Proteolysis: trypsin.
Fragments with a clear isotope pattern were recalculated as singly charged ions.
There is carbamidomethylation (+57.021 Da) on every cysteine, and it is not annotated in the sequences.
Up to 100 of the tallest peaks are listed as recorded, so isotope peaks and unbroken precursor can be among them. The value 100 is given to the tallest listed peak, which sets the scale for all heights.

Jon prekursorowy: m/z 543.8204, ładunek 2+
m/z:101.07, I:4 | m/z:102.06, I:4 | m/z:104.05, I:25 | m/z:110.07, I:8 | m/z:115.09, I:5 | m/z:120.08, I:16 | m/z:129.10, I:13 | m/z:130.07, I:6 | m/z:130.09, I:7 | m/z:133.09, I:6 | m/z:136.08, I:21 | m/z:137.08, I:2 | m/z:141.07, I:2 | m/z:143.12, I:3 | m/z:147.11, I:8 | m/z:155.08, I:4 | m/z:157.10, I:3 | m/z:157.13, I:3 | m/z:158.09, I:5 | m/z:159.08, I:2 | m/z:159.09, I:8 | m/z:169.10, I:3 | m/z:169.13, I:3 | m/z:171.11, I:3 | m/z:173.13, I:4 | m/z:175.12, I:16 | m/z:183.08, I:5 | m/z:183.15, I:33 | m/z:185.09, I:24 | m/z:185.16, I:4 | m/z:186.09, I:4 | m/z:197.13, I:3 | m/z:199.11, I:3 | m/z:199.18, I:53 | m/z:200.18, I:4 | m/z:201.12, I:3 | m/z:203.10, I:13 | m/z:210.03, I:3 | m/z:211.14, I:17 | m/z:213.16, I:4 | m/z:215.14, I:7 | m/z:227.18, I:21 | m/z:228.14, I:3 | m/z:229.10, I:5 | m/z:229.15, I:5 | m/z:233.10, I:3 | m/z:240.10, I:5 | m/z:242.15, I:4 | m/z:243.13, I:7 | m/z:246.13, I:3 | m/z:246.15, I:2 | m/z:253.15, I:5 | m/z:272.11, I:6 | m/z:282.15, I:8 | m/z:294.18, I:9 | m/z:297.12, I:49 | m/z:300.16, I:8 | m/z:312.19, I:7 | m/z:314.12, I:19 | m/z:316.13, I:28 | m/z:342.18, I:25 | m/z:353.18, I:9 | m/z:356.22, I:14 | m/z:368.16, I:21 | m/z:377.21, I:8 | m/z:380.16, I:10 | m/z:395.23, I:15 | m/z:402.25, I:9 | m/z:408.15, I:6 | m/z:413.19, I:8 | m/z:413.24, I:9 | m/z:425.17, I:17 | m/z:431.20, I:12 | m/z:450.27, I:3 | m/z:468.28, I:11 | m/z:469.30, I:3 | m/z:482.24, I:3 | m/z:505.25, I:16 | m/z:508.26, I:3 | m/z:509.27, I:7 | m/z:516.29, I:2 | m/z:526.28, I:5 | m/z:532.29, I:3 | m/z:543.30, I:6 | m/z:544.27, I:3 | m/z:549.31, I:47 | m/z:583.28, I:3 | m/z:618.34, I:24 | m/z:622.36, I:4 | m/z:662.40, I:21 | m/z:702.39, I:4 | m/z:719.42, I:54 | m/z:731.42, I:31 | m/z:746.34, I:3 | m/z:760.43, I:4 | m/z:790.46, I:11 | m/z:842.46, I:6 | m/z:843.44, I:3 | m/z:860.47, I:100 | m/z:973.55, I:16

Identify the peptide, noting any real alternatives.
- IIELLQMAR, probability 99%

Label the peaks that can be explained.
101.07 is Q immonium, 102.06 is E immonium, 104.05 is M immonium, 158.09 is y1-NH3+, 175.12 is y1+, 199.18 is a2+, 200.18 is a2+ isotope, 227.18 is b2+, 246.15 is y2+, 356.22 is b3+, 469.30 is b4+, 505.25 is y4+, 618.34 is y5+, 731.42 is y6+, 842.46 is y7-H2O+, 843.44 is y7-NH3+, 860.47 is y7+, 973.55 is y8+

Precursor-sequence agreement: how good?
The calculated m/z is 543.8206, so the error is -0.4 ppm.